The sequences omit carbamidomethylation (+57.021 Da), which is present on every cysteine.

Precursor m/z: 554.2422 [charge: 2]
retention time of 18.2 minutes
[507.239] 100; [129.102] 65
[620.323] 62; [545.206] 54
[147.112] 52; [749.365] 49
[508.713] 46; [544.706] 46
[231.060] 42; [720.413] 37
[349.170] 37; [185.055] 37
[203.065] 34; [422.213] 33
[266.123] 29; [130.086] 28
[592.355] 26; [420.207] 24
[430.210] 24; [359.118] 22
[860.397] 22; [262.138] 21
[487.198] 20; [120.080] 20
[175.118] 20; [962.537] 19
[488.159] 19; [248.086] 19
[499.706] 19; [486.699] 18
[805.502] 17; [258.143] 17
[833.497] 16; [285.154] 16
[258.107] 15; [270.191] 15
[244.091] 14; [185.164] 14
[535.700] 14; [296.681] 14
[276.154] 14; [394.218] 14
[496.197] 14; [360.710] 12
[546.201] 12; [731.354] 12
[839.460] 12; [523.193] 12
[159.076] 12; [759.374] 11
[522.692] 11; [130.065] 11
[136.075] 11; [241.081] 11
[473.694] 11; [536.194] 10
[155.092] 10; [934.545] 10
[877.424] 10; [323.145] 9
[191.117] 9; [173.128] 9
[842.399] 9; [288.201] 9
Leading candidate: DDQEISASDK [0.99]
Formula: C43H70N12O22
Share of listed intensity explained: 43%
Backbone bonds with an ion: 8 of 9
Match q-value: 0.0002
Source protein: Titin (Ttn, A2ASS6)
Organism: Mus musculus
Neutral mass: 1106.470 Da
Residues the ladder does not order: none
Peak identities: {"y5": 507.24, "y1-H2O": 129.10, "y6": 620.32, "y1": 147.11, "y7": 749.37, "b2": 231.06, "y3": 349.17, "a2": 203.07, "y1-NH3": 130.09, "y4": 420.21, "y8-H2O++": 430.21, "b3": 359.12, "y8-NH3": 860.40, "y2": 262.14, "b4": 488.16, "y7-H2O": 731.35, "y8": 877.42}
Likely co-fragmented peptide: RLPPQQIEK, charge 2, m/z 554.83; its peaks: b2 270.19, y2 276.15, b5 592.36, b6 720.41, b7 833.50, y7 839.46, b8 962.54

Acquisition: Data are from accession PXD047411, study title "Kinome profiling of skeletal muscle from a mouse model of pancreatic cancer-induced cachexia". The analysed material came from Mus musculus. The sample: strain: C57BL/6J; material: quadriceps muscle; extract: multiplexed kinase inhibitor bead enrichment. Enzymatic digestion was performed using trypsin. The fragmentation method was HCD, and the measurements were made on Q Exactive HF.